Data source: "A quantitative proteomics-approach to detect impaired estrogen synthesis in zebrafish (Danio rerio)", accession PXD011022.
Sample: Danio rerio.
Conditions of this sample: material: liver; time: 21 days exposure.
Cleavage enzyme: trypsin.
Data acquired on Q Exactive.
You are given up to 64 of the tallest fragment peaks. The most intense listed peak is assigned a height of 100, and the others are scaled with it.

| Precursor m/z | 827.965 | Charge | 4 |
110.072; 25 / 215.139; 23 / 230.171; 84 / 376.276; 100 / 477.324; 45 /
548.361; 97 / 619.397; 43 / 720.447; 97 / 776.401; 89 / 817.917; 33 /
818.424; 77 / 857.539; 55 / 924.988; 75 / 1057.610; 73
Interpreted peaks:
- 110.072: imm(H)
- 215.139: TL internal
- 230.171: cleaved tag
- 376.276: y1
- 477.324: y2
- 548.361: y3
- 619.397: y4
- 720.447: y5
- 776.401: b12++
- 817.917: b13-H2O++
- 924.988: b15-H2O++
- 1057.610: b8
Peptide call: (tmt)-QSTLVVAEHNNETLTPITLNAITAATK(tmt)
Probability: 90%
Modifications: a TMT 6/10/11-plex tag on the N-terminus and a TMT 6/10/11-plex tag on K27 | Formula: C139[13C]8H248N36[15N]2O47 | Calculated mass: 3307.8393 Da | Explained intensity: 86% | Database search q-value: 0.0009 | Protein: Electron transfer flavoprotein subunit alpha (etfa, Q7ZUS9) | Position in protein: 21-47 | Taxon: Danio rerio | Neutral mass: 3307.831 Da | Specificity: one end was not made by the enzyme | Stretches of unproven order: Q1-E8, H9-E12, T13-I22